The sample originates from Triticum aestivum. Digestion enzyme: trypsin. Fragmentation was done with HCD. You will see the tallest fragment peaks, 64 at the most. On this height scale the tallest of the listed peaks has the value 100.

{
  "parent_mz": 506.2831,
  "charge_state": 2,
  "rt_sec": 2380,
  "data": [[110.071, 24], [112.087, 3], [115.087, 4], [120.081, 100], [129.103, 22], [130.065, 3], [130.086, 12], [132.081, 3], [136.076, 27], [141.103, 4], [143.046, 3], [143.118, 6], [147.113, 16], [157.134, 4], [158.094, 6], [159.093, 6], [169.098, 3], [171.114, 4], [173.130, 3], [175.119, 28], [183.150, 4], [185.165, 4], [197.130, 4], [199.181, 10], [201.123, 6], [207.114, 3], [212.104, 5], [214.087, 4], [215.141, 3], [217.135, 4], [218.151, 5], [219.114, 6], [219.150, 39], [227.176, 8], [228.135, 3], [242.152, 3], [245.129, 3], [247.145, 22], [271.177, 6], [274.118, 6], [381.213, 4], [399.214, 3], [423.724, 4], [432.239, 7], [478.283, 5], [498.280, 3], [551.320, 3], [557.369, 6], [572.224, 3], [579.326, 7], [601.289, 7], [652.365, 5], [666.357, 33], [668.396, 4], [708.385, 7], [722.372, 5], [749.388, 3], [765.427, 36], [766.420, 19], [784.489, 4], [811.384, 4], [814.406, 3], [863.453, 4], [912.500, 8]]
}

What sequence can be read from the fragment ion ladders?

From precursor m/z 506.2831 and charge 2+, the neutral mass comes to 1010.552 Da.

Stepping through the y ions from the C-terminus, beginning from water plus a proton (19.018):
y1 175.119: +156.101 = R
y? 478.283: +303.164 = perhaps F + R (order unknown)
y? 579.326: +101.043 = T
y? 666.357: +87.031 = S
y? 765.427: +99.070 = V
y? 912.500: +147.073 = F
Final y -> MH+: 99.06 = V

So far the sequence reads VFVST{303.164}R, with masses in place of the unread parts.

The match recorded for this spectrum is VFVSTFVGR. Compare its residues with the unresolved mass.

FVG accounts for the 303.164 gap (calc. 303.158).
Peptide mass: 1010.555 Da (calculated).

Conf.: firm, 99%
Annotation: 112.087 is imm R-17; 120.081 is imm F; 158.094 is y1-17; 175.119 is y1; 219.150 is a2; 247.145 is b2; 478.283 is y4; 579.326 is y5; 666.357 is y6; 765.427 is y7; 912.500 is y8